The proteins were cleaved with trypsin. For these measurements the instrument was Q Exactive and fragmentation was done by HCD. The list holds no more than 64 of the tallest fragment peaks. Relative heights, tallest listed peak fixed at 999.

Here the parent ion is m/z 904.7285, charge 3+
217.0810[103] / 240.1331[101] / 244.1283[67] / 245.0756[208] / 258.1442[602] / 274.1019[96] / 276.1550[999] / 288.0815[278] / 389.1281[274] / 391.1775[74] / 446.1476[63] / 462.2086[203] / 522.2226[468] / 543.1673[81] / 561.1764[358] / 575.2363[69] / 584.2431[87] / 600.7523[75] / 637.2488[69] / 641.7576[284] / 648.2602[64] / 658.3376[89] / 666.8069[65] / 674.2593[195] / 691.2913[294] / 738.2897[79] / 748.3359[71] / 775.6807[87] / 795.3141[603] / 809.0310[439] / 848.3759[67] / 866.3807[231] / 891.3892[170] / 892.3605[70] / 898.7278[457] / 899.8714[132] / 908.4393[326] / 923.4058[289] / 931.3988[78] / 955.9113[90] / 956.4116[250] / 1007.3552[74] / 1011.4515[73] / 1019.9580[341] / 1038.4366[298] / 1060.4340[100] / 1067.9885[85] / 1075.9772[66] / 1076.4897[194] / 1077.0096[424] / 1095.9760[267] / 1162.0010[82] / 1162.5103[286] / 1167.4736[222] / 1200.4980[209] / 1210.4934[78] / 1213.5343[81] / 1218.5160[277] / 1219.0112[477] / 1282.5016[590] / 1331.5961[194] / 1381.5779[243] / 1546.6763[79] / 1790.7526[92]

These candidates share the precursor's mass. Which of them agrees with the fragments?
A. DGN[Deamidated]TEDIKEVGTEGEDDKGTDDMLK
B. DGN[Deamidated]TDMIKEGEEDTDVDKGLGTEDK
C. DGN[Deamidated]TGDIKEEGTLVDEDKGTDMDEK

Select C (DGN[Deamidated]TGDIKEEGTLVDEDKGTDMDEK). Ion matches (b and y): 3 for A, 4 for B and 31 for C.

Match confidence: 95%
Ions assigned: {"276.1550": "y(2)", "391.1775": "y(3)", "522.2226": "y(4)", "637.2488": "y(5)", "738.2897": "y(6)", "795.3141": "y(7)", "923.4058": "y(8)", "462.2086": "y(8)++", "1038.4366": "y(9)", "1167.4736": "y(10)", "584.2431": "y(10)++", "1282.5016": "y(11)", "641.7576": "y(11)++", "1381.5779": "y(12)", "691.2913": "y(12)++", "891.3892": "y(16)++", "955.9113": "y(17)++", "1019.9580": "y(18)++", "1076.4897": "y(19)++", "1162.5103": "y(21)++", "809.0310": "y(22)+++", "866.3807": "y(24)+++", "288.0815": "b(3)", "389.1281": "b(4)", "446.1476": "b(5)", "561.1764": "b(6)", "674.2593": "b(7)", "931.3988": "b(9)", "1060.4340": "b(10)", "1218.5160": "b(12)", "1331.5961": "b(13)", "1095.9760": "b(21)++", "1219.0112": "b(23)++", "258.1442": "y(2)-H2O", "575.2363": "y(10)-H2O++", "1011.4515": "y(18)-NH3++", "1067.9885": "y(19)-NH3++", "543.1673": "b(6)-H2O", "1200.4980": "b(12)-H2O", "600.7523": "b(12)-H2O++", "1210.4934": "b(23)-NH3++", "898.7278": "precursor-H2O+++", "217.0810": "internal-N[Deamidated]T", "244.1283": "internal-DK", "245.0756": "internal-DE", "274.1019": "internal-GN[Deamidated]T"}